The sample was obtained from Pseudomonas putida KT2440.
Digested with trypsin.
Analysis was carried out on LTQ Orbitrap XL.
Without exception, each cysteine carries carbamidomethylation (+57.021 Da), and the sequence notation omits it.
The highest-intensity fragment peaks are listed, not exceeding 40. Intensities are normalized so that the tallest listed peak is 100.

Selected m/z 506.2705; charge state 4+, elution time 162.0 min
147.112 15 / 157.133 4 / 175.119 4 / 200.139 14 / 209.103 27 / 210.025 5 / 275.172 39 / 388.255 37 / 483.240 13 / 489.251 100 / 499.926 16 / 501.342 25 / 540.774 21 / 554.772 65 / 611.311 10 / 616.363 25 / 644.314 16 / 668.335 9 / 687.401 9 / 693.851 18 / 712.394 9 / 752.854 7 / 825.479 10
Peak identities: 147.112: y1 +K, 275.172: y3 +GA, 388.255: y4 +L, 501.342: y5 +L, 616.363: y6 +D, 687.401: y7 +A, 209.103: b2 +HA, 489.251: b10++, 554.772: b11++ +M, 611.311: b12++ +L, 668.335: b13++ +N, 200.139: y2-H2O, 752.854: b15-NH3++
Peptide call: HAGLVTFHGGMLNADLLGAK (confidence 0.99)
Modifications: none
Theoretical neutral mass: 2021.0517 Da
Precursor error: +0.6 ppm
Explained intensity: 77%
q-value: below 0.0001